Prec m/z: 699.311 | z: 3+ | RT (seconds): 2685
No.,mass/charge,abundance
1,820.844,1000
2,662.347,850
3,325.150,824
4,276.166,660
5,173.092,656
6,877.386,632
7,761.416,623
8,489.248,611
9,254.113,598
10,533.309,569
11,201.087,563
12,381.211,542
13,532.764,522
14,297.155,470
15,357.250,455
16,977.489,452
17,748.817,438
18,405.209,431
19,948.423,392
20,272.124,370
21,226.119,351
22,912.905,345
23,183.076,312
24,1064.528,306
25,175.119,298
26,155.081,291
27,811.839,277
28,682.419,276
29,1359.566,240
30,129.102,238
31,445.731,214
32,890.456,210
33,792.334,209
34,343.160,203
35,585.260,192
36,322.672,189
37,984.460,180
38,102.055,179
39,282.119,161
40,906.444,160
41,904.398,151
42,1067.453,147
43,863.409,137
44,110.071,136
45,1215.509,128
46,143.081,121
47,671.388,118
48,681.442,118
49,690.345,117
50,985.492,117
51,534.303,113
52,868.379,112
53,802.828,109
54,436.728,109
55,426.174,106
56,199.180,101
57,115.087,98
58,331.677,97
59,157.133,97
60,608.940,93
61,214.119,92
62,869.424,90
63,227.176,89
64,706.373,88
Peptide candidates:
1. EAAALGSHGSC(+47.98)SSEVEKETR (high, 90%)
Backbone bonds with an ion: 17 of 19
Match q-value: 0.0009
From protein: V-type proton ATPase subunit G 1 (Atp6v1g1, Q9CR51)
Neutral mass: 2094.911 Da
Residues the ladder does not order: E1-A2, G9-S10
Peaks accounted for: 102.06 = a1 | 110.07 = Imm-H | 115.09 = internal AA-28 | 143.08 = internal AA | 173.09 = a2 | 175.12 = y1 | 183.08 = b2-18 | 201.09 = b2 | 214.12 = internal AAA | 254.11 = b3-18 | 272.12 = b3 | 276.17 = y2 | 282.12 = internal GSH | 322.67 = y5-18^2 | 325.15 = b4-18 | 331.68 = y5^2 | 343.16 = b4 | 381.21 = y6^2 | 405.21 = y3 | 436.73 = y7-18^2 | 445.73 = y7^2 | 489.25 = y8^2 | 532.76 = y9^2 | 533.31 = y4 | 608.94 = y17^3 | 662.35 = y5 | 748.82 = y13^2 | 761.42 = y6 | 792.33 = y14^2 | 811.84 = y15-18^2 | 820.84 = y15^2 | 868.38 = y16-18^2 | 877.39 = y16^2 | 890.46 = y7 | 904.40 = y17-17^2 | 912.91 = y17^2 | 948.42 = y18^2 | 977.49 = y8 | 1064.53 = y9 | 1215.51 = y10 | 1359.57 = y12

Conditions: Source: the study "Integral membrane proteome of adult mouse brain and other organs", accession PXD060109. organism=Mus musculus. Sample details: genotype: wild type; material: kidney; extract: integral membrane fraction (carbonate-extracted); time: adult. Protease used: trypsin.